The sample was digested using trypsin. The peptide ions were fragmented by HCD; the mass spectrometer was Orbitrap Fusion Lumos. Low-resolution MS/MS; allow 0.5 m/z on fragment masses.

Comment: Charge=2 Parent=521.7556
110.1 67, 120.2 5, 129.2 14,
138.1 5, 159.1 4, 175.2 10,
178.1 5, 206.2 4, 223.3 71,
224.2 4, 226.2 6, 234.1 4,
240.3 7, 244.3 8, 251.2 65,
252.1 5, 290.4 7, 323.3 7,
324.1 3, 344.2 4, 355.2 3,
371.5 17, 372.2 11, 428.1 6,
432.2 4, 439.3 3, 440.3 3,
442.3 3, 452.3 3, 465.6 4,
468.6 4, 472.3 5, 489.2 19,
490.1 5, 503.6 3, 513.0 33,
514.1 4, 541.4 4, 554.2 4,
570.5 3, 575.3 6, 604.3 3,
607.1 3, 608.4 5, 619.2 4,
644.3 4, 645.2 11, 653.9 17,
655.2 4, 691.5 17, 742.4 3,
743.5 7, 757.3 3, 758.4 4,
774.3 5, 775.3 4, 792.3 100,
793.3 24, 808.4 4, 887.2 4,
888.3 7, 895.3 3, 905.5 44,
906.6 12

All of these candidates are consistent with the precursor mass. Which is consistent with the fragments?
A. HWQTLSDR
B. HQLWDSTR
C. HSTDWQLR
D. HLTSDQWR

D
Matches (b and y ions) = 6 for A, 2 for B, 2 for C and 9 for D.

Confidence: secure
Peak labels: [(159.1, "imm. W"), (175.2, "y1"), (223.3, "a2"), (251.2, "b2"), (344.2, "y2-NH3"), (439.3, "b4"), (472.3, "y3-NH3"), (489.2, "y3"), (490.1, "y3 M+1"), (513.0, "p-H2O^2"), (554.2, "b5"), (604.3, "y4"), (691.5, "y5"), (774.3, "y6-H2O"), (792.3, "y6"), (793.3, "y6 M+1"), (905.5, "y7"), (906.6, "y7 M+1")]